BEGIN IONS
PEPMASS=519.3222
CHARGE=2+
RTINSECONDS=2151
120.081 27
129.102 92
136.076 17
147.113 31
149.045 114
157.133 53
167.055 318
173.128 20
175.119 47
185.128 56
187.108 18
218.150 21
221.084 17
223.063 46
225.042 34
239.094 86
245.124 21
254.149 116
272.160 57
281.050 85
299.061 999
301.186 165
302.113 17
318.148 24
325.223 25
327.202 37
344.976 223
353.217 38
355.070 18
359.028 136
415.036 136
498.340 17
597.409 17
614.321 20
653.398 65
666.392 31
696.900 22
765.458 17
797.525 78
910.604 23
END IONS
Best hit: LASLPGVVPGK
Chance of being right: 0.99
Also possible: none
Monoisotopic mass: 1036.6281 Da; Mass error: +1.7 ppm; Intensity explained: 20%; Observed mass: 1036.630 Da; Residues the ladder does not order: L1-A2, P5-V8, P9-G10
Ions assigned:
- 301.186: y3
- 254.149: b3-H2O
- 129.102: y1-H2O
- 653.398: y7
- 272.160: b3
- 185.128: b2
- 157.133: a2
- 327.202: y7++
- 147.113: y1
- 187.108: y2-NH3

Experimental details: The sample was digested using trypsin. The mass spectrometer used was Q Exactive, with HCD as the fragmentation method.